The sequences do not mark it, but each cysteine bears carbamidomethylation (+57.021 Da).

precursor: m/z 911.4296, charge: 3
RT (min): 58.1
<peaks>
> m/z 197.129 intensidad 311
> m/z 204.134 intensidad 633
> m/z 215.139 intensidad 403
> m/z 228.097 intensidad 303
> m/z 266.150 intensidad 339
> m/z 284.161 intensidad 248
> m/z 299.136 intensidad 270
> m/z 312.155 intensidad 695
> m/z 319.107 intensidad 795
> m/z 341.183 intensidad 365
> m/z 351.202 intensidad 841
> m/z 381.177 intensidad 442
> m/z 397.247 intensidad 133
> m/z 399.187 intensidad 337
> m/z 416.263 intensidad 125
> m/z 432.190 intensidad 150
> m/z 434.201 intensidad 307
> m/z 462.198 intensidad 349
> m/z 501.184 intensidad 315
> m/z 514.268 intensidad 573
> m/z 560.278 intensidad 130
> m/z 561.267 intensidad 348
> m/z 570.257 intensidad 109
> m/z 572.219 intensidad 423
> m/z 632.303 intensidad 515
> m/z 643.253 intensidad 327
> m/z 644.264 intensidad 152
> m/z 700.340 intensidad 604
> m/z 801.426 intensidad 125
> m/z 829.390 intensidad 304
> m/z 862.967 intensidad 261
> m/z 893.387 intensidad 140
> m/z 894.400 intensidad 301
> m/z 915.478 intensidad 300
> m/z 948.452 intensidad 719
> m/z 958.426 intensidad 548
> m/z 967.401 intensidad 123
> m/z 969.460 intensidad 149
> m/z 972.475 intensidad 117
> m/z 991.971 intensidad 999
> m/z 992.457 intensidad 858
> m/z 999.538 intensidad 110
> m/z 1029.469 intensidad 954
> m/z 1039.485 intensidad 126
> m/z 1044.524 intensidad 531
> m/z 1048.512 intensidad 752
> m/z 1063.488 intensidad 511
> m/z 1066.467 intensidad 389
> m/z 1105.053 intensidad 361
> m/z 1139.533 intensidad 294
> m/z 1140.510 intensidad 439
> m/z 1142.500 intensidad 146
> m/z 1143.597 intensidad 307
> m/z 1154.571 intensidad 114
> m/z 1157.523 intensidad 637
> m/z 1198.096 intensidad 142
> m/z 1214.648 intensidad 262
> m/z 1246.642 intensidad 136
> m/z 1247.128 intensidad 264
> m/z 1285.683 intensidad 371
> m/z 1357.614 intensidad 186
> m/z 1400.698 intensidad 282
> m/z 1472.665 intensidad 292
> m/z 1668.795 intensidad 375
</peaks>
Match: TGCIPSNYVAPVDSIQAEEWYFGK via the M+1 peak
P(correct): 0.90
Modifications: only the fixed ones
Elemental formula: C124H179N29O39S
Matched intensity: 51%
Organism: Homo sapiens
Observed mass: 2731.267 Da (M+1 peak)
Annotation: 204.134 y(2) | 299.136 internal PSN | 312.155 internal PVD | 319.107 b(3) | 351.202 y(3) | 399.187 internal PVDS | 432.190 b(4) | 462.198 internal PSNY | 514.268 y(4) | 561.267 internal PSNYV | 570.257 y(9)-18^2+ | 632.303 internal PSNYVA | 700.340 y(5) | 829.390 y(6) | 893.387 b(8) | 958.426 y(7) | 992.457 b(9) | 1029.469 y(8) | 1063.488 b(10) | 1139.533 y(9)-18 | 1140.510 y(9)-17 | 1157.523 y(9) | 1198.096 y(21)-18^2+ | 1357.614 b(13)-17 | 1472.665 y(12) | 1668.795 y(14)

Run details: Origin (species): Homo sapiens. Experimental condition: material: extracellular vesicles from monocyte-derived macrophages. The peptides result from digestion with trypsin. How were the ions fragmented? By HCD.